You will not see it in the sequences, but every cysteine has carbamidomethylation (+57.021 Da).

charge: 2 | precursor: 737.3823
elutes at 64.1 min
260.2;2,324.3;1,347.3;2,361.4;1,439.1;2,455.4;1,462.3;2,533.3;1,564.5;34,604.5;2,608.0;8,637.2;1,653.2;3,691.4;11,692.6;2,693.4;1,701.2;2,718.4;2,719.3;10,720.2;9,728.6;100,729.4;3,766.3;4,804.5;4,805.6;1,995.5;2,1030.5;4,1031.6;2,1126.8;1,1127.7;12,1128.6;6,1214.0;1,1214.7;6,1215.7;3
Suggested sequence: QMSPPEISAATLTK [0.99]
PTMs: none | Molecular formula: C63H108N16O22S | Calculated monoisotopic mass: 1472.7545 Da | Precursor error: -3.0 ppm | Explained intensity: 85% | Cleavages seen: 7 of 13 | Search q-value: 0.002 | From protein: Chaperone protein DnaK (dnaK, P0C922) | Species: Borreliella burgdorferi | Residues the ladder does not order: Q1-M2, P5-E6, S8-A9, T11-K14
Assignments:
260.2,b2
347.3,b3
462.3,y4
533.3,y5
564.5,y11(2+)
608.0,y12(2+)
653.2,b6-NH3
691.4,y7
692.6,y7 13C
728.6,parent-H2O(2+)
766.3,b7-NH3
804.5,y8
805.6,y8 13C
995.5,b10-NH3
1030.5,y10
1031.6,y10 13C
1127.7,y11
1128.6,y11 13C
1214.7,y12
1215.7,y12 13C

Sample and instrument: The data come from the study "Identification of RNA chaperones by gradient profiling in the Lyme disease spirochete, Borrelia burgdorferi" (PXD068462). Organism: Borreliella burgdorferi. Protein digestion was performed with trypsin. Precursors were fragmented using CID; instrument: LTQ Orbitrap Velos. MS2 resolution: low (0.5 m/z tolerance).